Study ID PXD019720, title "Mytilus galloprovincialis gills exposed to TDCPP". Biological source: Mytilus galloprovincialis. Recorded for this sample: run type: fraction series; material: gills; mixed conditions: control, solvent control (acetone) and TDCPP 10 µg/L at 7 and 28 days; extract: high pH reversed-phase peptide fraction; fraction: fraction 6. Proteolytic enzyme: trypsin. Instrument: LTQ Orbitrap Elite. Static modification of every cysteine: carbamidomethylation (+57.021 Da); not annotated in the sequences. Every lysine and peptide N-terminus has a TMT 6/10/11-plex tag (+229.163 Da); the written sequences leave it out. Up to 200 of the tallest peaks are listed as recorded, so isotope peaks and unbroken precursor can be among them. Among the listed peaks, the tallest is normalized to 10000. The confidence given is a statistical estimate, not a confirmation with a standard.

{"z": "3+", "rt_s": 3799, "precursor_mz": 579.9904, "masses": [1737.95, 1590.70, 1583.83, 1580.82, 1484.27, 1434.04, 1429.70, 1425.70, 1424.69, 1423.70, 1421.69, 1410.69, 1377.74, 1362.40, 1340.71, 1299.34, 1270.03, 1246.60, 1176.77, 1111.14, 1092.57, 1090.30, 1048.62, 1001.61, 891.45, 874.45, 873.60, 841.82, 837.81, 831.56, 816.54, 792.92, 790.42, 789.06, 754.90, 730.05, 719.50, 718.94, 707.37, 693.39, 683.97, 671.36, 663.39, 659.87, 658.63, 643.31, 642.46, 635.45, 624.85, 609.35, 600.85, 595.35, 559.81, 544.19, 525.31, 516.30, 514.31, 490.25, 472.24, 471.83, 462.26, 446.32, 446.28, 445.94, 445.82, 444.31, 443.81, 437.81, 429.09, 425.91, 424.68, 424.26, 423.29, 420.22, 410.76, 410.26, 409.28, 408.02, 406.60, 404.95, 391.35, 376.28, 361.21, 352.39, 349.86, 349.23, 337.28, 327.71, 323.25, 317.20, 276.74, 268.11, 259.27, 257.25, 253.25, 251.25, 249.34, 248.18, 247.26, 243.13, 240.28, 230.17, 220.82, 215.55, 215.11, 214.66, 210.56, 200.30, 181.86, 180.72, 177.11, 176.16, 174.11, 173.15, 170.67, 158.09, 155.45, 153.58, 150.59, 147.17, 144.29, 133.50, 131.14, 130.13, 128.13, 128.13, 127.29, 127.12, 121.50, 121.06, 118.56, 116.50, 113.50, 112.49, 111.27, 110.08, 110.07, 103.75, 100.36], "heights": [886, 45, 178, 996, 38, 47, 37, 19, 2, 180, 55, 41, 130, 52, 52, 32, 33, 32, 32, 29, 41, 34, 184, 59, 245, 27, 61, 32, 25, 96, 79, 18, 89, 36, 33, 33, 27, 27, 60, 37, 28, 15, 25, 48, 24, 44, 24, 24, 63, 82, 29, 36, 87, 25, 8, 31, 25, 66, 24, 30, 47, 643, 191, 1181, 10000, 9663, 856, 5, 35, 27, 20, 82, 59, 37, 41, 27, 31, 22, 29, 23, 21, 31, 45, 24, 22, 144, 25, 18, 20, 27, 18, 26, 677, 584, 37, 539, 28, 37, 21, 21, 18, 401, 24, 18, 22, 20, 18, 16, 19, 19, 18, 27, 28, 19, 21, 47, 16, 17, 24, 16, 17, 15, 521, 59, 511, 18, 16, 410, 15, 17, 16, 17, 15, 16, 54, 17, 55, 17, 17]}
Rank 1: MEKPSSVTTSGR (prob. 0.60)
Precursor neutral mass: 1736.949 Da
Matched peaks: 131.14 = tag reporter, 128.13 = tag reporter, 127.12 = tag reporter, 230.17 = whole tag, 891.45 = y9, 1377.74 = y11, 559.81 = b6++, 609.35 = b7++, 424.26 = b3++, 490.25 = b2, 624.85 = y10++, 707.37 = y7, 130.13 = tag reporter, 659.87 = b8++, 462.26 = a2, 158.09 = y1-NH3, 361.21 = b1, 420.22 = y4, 516.30 = b5++, 600.85 = b7-NH3++, 472.24 = b2-H2O, 215.11 = y2-NH3, 128.13 = tag reporter